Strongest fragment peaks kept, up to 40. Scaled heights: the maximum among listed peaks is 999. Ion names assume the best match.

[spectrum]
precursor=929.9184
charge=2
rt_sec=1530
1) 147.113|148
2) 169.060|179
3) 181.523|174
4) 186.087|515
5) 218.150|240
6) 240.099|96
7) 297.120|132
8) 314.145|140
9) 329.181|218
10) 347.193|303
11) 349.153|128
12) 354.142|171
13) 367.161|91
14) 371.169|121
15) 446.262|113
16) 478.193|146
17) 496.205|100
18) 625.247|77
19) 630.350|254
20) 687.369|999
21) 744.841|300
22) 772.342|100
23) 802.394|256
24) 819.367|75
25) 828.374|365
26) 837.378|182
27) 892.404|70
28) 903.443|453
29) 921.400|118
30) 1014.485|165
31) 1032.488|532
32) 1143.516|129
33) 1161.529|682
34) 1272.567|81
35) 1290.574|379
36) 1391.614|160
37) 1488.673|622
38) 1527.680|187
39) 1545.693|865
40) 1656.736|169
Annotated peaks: {"147.113": "y1 +K", "218.150": "y2 +A", "347.193": "y3 +E", "446.262": "y4 +V", "630.350": "y6 +PS", "687.369": "y7 +G", "802.394": "y8 +D", "903.443": "y9 +T", "1032.488": "y10 +E", "1161.529": "y11 +E", "1290.574": "y12 +E", "1391.614": "y13 +T", "1488.673": "y14 +P", "744.841": "y14++", "1545.693": "y15 +G", "837.378": "y16++ +Q", "186.087": "b2 +GQ", "314.145": "b3 +Q", "371.169": "b4 +G", "329.181": "y3-H2O", "1014.485": "y10-H2O", "1143.516": "y11-H2O", "1272.567": "y12-H2O", "1527.680": "y15-H2O", "1656.736": "y16-NH3", "828.374": "y16-H2O++", "892.404": "y17-H2O++", "169.060": "b2-NH3", "297.120": "b3-NH3", "354.142": "b4-NH3", "921.400": "prec-NH3++"}
Possible peptides:
* GQQGPTEEETDGPSVEAK - secure, 99%
PTMs: none
Formula: C75H119N21O34
Theoretical neutral mass: 1857.8228 Da
Backbone bonds with an ion: 15 of 17
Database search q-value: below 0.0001
Protein match: KRR1 small subunit processome component (TGME49_262070, A0A125YI24)
Location: 8-25
Taxon: Toxoplasma gondii
Observed mass: 1857.822 Da

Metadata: The sample originates from Toxoplasma gondii ME49. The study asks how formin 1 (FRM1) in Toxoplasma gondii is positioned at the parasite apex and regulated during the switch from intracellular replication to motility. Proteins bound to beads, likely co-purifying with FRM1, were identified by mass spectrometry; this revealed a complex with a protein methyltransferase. The sample: strain: ME49; extract: in-gel tryptic digest. The enzyme used for digestion was trypsin. The experiment used Orbitrap Eclipse as its mass spectrometer.